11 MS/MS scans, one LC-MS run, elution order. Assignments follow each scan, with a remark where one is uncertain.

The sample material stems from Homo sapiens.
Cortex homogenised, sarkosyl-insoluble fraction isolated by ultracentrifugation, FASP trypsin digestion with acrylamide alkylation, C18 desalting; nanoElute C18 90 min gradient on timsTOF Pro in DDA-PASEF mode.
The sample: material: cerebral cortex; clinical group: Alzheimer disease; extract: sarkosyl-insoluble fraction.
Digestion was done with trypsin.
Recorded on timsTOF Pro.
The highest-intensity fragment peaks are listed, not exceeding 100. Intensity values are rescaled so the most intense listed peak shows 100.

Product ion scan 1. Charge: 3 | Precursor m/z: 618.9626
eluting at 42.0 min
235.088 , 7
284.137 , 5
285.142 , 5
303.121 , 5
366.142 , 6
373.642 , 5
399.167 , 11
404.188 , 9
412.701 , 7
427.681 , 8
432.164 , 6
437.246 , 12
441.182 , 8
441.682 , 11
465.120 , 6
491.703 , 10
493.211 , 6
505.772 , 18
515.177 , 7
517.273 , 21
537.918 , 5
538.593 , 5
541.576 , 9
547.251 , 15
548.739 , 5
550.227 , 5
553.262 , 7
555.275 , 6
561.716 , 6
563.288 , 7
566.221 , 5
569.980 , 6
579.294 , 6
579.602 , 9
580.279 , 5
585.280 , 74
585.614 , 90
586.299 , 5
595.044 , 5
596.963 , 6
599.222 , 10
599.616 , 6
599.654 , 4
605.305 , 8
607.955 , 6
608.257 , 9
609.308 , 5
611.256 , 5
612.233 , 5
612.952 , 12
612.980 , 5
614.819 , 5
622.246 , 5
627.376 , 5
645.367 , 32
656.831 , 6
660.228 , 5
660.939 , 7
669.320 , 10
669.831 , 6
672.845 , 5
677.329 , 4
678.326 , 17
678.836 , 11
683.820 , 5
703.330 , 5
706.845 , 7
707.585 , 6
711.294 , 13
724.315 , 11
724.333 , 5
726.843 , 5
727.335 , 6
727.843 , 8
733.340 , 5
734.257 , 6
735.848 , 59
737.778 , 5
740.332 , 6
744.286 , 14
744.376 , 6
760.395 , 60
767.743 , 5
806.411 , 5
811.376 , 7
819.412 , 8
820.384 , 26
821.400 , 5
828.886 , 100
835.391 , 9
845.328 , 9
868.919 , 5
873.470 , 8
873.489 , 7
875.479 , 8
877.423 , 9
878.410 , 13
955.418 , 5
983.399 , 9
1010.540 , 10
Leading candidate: TPWDETDHIDKINDR 99%
Mass error: +6.2 ppm
Matched intensity: 58%
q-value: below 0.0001
Peak identities: 404.188 y_3, 517.273 y_4, 645.367 y_5, 760.395 y_6, 873.470 y_7, 437.246 y_7++, 1010.540 y_8, 505.772 y_8++, 563.288 y_9++, 678.326 y_11++, 735.848 y_12++, 828.886 y_13++, 877.423 y_14++, 585.280 y_14+++, 845.328 b_7, 491.703 b_8++, 605.305 y_10-NH3++, 669.320 y_11-H2O++, 726.843 y_12-H2O++, 727.335 y_12-NH3++, 820.384 y_13-NH3++, 611.256 b_5-H2O, 612.952 precursor-H2O+++, 284.137 PW internal, 399.167 PWD internal, 744.286 PWDETD internal, 585.614 y_14+++ M+1, 727.843 y_12-NH3++ M+1

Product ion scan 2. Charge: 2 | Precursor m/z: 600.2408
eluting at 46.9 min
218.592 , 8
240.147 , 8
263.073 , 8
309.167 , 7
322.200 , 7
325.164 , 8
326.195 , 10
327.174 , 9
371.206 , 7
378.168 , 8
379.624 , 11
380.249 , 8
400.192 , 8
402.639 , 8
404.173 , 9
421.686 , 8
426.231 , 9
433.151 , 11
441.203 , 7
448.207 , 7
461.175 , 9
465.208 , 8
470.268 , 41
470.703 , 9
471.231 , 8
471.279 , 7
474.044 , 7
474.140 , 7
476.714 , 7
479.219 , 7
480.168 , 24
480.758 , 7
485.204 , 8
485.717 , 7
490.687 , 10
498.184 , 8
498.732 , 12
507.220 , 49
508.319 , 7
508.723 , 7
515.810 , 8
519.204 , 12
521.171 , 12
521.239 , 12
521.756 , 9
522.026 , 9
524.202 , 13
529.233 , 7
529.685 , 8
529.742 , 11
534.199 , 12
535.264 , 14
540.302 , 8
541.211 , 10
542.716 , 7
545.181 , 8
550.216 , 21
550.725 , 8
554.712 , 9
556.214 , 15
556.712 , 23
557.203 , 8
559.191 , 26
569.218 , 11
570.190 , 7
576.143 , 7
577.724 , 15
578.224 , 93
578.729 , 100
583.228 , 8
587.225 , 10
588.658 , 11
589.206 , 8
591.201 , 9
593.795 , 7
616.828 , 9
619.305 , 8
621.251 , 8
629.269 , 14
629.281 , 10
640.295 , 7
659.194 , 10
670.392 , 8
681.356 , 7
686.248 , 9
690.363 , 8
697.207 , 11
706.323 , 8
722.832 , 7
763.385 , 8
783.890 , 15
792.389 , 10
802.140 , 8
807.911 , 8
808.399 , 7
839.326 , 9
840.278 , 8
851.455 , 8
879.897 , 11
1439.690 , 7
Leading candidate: unknown

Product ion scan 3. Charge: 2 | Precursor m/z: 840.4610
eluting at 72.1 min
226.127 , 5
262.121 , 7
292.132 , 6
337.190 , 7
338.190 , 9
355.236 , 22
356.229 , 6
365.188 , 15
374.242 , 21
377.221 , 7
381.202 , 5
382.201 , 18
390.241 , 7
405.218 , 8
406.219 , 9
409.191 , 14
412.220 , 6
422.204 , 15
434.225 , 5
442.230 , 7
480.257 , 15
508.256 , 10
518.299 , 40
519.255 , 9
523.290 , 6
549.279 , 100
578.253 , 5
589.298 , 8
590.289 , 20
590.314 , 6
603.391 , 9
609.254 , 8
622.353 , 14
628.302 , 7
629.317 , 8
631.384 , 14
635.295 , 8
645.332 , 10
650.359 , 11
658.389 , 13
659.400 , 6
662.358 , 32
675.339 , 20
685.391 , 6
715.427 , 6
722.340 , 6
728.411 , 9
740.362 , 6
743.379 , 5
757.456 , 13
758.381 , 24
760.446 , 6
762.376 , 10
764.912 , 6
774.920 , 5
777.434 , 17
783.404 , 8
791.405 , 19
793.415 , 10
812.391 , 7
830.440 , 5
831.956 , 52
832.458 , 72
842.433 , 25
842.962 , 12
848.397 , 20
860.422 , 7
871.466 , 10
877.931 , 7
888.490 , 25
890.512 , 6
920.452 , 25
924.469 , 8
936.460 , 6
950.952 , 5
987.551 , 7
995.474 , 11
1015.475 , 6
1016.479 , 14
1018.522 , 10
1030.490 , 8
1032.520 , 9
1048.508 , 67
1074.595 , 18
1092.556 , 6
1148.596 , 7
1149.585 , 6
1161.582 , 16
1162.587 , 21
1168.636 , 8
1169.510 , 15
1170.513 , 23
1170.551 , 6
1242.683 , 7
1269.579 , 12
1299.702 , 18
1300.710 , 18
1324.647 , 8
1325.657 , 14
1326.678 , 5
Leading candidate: [-17.0265]-QPGVGPASVM[+15.9949]VGNLVAGK 85% / anything else 15%
Mass error: +21.5 ppm
Matched intensity: 11%
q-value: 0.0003
Peak identities: 374.242 y_4, 658.389 y_7, 757.456 y_8, 365.188 b_4, 422.204 b_5, 519.255 b_6, 590.289 b_7, 356.229 y_4-H2O, 758.381 b_9-H2O, 337.190 a_4
Likely interfering peptide: GFGFVC[+71.0371]FSSPEEATK/2 at m/z 838.89, with 508.256 b_5, 848.397 y_8, 995.474 y_9, 1169.510 y_10

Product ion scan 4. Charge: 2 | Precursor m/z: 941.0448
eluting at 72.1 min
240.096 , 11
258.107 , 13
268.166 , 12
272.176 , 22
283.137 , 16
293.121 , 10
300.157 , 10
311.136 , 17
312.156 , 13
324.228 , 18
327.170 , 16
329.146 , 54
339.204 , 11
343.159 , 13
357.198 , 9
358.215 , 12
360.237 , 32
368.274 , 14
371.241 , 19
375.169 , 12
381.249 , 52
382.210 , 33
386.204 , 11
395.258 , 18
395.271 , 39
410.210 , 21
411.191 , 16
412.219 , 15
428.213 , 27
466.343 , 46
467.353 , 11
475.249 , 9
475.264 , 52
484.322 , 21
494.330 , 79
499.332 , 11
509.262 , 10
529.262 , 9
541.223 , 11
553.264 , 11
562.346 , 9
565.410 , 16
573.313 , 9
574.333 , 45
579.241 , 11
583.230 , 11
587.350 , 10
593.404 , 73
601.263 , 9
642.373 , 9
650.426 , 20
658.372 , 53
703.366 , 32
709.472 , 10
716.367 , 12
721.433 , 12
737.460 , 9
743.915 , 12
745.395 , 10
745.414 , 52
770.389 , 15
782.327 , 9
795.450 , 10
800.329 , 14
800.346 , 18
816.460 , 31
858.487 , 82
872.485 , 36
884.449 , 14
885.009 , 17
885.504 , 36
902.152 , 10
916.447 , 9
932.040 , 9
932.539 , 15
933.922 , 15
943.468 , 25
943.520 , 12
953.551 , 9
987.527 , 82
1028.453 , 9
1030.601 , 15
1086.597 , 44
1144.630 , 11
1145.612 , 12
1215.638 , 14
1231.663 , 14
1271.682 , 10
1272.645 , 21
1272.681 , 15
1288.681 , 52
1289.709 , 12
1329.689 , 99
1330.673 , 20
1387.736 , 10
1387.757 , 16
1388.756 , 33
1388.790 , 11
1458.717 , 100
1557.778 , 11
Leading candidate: unknown

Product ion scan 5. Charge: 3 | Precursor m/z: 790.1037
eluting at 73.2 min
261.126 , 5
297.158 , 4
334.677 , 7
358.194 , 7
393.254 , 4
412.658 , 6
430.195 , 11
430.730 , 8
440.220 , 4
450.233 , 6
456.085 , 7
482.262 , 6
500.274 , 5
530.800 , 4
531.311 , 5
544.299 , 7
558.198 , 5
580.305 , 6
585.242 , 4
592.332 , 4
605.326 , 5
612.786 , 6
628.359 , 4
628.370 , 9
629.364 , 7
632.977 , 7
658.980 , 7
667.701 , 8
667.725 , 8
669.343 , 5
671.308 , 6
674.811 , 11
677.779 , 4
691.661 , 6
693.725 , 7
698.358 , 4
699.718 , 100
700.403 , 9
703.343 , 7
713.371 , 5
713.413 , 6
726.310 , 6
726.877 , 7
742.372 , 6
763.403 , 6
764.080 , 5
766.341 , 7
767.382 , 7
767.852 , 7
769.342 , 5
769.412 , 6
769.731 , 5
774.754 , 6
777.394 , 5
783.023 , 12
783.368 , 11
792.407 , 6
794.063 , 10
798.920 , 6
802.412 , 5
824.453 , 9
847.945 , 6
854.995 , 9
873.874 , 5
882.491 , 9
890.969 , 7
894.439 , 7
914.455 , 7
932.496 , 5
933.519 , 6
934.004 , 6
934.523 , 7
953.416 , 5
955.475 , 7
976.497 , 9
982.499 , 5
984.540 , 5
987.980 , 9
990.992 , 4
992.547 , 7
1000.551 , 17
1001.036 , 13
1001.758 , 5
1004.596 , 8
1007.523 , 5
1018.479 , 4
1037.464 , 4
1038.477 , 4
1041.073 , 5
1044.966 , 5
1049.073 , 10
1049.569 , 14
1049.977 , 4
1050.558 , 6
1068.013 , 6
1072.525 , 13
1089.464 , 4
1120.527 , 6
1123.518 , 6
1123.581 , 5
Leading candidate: unknown

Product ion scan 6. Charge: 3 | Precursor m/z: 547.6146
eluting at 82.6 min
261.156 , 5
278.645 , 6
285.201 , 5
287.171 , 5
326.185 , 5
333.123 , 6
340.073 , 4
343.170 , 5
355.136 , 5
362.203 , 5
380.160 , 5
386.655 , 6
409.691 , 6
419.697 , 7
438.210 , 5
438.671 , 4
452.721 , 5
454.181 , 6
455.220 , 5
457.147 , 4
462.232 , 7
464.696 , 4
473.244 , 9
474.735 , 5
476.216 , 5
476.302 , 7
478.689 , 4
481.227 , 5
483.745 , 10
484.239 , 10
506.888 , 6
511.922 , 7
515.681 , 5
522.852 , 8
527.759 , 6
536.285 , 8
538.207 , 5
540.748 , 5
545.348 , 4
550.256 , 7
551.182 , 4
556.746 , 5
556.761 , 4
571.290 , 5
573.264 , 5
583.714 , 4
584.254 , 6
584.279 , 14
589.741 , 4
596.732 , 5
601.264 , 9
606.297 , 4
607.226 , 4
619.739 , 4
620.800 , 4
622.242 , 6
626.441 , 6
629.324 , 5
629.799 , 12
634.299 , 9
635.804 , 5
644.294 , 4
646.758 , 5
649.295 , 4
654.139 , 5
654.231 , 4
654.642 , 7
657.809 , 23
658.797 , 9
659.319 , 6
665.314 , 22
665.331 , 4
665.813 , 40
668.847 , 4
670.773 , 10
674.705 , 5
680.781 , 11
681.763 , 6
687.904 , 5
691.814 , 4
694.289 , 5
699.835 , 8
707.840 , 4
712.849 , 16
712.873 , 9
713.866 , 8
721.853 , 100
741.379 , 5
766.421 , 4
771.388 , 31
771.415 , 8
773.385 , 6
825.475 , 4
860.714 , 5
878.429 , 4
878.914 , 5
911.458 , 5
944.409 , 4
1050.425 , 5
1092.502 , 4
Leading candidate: no confident match

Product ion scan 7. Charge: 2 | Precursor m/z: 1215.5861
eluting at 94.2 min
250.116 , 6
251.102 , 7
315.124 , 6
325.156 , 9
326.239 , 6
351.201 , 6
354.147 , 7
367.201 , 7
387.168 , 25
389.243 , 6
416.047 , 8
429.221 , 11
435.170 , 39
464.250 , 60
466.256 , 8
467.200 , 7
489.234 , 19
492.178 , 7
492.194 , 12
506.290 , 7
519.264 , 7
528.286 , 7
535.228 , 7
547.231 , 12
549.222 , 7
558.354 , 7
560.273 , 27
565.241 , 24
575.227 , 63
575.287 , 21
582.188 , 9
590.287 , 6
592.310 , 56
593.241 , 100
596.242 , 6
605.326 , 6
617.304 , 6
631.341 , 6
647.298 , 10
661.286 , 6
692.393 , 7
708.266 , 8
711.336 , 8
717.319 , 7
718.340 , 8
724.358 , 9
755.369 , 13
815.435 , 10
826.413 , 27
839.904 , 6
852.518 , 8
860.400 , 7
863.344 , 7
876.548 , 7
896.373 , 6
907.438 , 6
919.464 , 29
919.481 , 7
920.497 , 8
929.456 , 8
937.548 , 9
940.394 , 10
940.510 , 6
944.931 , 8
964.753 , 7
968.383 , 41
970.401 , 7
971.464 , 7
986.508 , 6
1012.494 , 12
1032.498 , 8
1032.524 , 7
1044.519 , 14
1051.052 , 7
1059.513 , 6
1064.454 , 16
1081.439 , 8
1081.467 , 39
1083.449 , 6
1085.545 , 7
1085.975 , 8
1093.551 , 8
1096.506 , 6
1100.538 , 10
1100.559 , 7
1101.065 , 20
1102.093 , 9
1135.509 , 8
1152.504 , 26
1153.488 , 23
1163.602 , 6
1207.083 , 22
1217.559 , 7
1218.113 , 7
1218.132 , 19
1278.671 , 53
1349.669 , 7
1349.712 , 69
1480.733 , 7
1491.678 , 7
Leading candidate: no confident match

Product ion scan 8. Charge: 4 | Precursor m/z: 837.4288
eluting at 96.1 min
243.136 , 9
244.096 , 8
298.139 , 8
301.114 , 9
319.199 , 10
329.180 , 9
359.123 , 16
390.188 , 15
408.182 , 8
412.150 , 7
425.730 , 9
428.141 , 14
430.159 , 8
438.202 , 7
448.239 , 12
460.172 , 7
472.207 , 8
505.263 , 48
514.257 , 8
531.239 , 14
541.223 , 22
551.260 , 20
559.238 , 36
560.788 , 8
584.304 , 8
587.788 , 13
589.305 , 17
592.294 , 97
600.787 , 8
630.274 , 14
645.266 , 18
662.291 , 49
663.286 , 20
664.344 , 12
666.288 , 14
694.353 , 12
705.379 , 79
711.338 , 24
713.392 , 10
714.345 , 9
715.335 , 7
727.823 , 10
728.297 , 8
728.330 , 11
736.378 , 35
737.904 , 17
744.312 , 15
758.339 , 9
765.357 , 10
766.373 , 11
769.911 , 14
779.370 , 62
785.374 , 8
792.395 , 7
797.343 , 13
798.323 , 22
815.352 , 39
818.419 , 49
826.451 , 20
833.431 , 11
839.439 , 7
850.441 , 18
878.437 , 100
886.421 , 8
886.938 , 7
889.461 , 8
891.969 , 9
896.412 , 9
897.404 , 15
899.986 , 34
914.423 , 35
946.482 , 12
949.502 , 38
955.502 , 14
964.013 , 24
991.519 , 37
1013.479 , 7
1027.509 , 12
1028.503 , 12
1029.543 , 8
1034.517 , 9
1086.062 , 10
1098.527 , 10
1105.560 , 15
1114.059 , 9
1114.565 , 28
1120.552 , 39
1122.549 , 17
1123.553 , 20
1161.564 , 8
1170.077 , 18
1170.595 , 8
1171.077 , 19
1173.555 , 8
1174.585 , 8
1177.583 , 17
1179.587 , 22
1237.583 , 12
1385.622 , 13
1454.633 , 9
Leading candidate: none found
A peptide near this m/z would explain some peaks: AEGSDVANAVLDGADC[+71.0371]IMLSGETAK/3 at m/z 836.73, with 319.199 y_3, 448.239 y_4, 505.263 y_5, 559.238 b_6, 592.294 y_6, 630.274 b_7, 705.379 y_7, 744.312 b_8, 815.352 b_9, 914.423 b_10, 949.502 y_9, 1027.509 b_11, 1123.553 y_10, 1385.622 b_15

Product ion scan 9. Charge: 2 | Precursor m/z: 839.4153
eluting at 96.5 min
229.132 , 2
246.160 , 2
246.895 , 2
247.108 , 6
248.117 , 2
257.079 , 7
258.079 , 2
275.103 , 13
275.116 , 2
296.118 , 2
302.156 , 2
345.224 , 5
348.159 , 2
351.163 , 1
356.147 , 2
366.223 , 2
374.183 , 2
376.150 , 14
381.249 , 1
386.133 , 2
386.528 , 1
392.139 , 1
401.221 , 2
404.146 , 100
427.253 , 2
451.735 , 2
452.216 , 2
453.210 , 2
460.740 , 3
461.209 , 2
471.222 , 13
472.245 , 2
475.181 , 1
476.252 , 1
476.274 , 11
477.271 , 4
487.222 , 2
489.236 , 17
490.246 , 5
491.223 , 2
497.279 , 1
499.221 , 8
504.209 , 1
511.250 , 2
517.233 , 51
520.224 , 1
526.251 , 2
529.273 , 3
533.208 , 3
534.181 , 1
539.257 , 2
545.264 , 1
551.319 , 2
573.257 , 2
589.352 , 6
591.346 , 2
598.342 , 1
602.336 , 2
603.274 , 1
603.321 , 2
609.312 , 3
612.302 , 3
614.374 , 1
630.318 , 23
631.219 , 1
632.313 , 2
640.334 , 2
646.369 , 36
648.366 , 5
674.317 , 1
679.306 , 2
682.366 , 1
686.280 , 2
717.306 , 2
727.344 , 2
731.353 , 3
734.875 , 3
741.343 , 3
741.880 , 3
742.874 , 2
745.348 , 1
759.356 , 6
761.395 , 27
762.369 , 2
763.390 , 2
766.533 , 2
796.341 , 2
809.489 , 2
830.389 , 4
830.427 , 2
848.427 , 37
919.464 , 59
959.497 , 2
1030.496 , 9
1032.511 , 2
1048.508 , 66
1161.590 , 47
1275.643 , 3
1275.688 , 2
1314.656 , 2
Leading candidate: no confident match

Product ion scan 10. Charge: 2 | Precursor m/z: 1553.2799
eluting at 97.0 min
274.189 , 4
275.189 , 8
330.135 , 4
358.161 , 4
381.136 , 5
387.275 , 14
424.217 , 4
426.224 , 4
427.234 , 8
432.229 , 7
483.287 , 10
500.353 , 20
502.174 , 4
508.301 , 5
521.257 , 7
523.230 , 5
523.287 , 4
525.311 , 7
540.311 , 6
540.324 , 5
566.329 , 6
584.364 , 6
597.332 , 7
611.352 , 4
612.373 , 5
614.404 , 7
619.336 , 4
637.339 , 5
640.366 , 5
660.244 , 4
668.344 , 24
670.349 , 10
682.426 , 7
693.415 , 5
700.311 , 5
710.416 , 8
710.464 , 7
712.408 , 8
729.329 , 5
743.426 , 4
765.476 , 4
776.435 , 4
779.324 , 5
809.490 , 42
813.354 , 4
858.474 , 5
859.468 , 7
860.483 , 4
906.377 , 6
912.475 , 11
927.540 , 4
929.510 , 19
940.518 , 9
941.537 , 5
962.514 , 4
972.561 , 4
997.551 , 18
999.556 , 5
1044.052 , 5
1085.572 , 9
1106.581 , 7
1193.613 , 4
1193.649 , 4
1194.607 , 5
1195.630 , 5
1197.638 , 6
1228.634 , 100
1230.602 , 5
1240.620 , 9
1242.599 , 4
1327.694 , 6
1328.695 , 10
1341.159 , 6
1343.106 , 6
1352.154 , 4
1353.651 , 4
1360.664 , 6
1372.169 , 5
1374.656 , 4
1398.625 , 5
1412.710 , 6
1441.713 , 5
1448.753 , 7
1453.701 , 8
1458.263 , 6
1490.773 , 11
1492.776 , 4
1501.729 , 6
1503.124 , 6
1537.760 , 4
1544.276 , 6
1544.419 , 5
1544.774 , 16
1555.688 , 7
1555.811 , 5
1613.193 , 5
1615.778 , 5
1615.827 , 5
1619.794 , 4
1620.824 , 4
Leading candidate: NIAQIAVVMGSC[+71.0371]TAGGAYVPAMADENIIVR 99%
Mass error: -0.1 ppm
Matched intensity: 45%
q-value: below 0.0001
Peak identities: 274.189 y_2, 387.275 y_3, 500.353 y_4, 614.404 y_5, 743.426 y_6, 858.474 y_7, 929.510 y_8, 1228.634 y_11, 1327.694 y_12, 1490.773 y_13, 427.234 b_4, 540.311 b_5, 611.352 b_6, 710.416 b_7, 809.490 b_8, 940.518 b_9, 997.551 b_10, 1544.774 b_16, 1615.778 b_17, 912.475 y_8-NH3, 523.287 b_5-NH3, 1240.620 b_12-H2O, 1412.710 b_14-H2O, 682.426 a_7, 1544.276 precursor-H2O++

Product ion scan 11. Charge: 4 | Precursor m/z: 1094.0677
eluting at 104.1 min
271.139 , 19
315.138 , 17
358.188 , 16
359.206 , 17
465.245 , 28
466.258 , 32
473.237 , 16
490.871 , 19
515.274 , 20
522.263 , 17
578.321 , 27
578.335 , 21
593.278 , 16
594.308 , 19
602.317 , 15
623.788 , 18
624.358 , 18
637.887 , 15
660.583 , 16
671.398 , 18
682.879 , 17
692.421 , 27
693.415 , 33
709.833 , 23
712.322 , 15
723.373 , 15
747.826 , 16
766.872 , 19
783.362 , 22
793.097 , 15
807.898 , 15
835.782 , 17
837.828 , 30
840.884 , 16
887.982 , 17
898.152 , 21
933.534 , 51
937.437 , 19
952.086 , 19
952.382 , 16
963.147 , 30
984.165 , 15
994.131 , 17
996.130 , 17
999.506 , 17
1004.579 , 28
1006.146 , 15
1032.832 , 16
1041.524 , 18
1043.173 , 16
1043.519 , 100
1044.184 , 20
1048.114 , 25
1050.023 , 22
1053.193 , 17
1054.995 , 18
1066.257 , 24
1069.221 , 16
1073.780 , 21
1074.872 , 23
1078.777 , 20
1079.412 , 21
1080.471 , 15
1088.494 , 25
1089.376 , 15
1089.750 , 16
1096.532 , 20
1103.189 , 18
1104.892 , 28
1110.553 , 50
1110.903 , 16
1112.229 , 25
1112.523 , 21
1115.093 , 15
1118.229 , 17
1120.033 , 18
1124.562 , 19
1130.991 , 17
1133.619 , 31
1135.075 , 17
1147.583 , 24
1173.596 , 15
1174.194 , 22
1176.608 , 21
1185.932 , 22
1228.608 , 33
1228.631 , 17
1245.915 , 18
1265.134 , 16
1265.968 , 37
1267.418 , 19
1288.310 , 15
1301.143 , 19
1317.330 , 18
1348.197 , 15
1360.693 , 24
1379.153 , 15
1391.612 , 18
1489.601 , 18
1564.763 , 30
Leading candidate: KDVLQEMEM[+15.9949]LNAFSTTIHVPNIATGEQLLEALELLGNFK 45% / KDVLQEM[+15.9949]EMLNAFSTTIHVPNIATGEQLLEALELLGNFK 45%
Peak identities for the leading candidate: 465.245 y_4, 578.335 y_5, 933.534 y_8, 1004.579 y_9, 1133.619 y_10, 887.982 y_16++, 709.833 b_12++, 783.362 b_13++, 1043.173 b_28+++, 1147.583 b_31+++, 1265.968 b_34+++, 1360.693 b_37+++, 671.398 y_12-H2O++